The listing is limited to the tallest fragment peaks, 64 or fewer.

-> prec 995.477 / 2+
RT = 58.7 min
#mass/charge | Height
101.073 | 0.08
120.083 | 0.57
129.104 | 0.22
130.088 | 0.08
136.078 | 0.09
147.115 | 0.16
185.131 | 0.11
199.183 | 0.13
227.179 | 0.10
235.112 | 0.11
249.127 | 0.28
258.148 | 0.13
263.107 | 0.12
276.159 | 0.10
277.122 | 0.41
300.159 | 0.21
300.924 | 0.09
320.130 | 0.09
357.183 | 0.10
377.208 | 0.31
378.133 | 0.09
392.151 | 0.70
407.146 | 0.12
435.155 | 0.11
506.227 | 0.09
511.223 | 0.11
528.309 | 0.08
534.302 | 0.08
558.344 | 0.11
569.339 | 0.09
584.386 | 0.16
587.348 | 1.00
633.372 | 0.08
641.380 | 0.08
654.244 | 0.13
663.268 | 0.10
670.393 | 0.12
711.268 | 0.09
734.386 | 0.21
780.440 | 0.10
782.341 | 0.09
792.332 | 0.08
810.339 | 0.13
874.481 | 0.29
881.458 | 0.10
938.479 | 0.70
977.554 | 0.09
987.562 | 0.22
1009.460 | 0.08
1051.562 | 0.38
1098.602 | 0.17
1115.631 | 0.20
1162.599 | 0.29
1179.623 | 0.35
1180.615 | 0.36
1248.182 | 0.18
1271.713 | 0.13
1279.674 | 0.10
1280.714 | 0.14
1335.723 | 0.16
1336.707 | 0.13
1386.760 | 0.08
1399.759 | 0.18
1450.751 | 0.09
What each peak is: y(1) = 147.115 | y(2) = 276.159 | y(3) = 377.208 | y(5) = 587.348 | y(6) = 734.386 | y(7) = 881.458 | y(8) = 938.479 | y(9) = 1051.562 | y(10) = 1179.623 | y(12) = 1335.723 | y(13) = 1450.751 | b(2) = 277.122 | b(3) = 392.151 | b(5) = 654.244 | b(6) = 711.268 | b(7) = 810.339 | y(1)-H2O = 129.104 | y(1)-NH3 = 130.088 | y(2)-H2O = 258.148 | y(5)-H2O = 569.339 | y(8)-CH4SO = 874.481 | y(9)-CH4SO = 987.562 | y(10)-CH4SO = 1115.631 | y(10)-NH3 = 1162.599 | y(12)-CH4SO = 1271.713 | b(7)-H2O = 792.332 | a(2) = 249.127 | a(7) = 782.341 | int(DF-CO) = 235.112 | int(DF) = 263.107 | int(FDG) = 320.130 | int(DFD) = 378.133 | int(DFDG) = 435.155 | immonium Q = 101.073 | immonium F = 120.083
First choice: FEDFDGVQLGFM[Oxidation]PLTEK at M+1 [65%]; alternatively FEDFDGVQ[Deamidated]LGFM[Oxidation]PLTEK [25%]
The 1 Da shift has two readings: isotope or deamidation.
Protein match: VOC family protein (RAK27_09740, A0AAW9JZM9)
Position in protein: 118-134
Protein's organism: Carnobacterium maltaromaticum
Precursor neutral mass: 1988.939 Da (M+1 peak)

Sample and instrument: The sample: material: bacterial cells; medium: meat simulation medium; time: exponential growth phase. The peptides result from digestion with trypsin. Note that the data were acquired on Q Exactive HF-X with HCD fragmentation.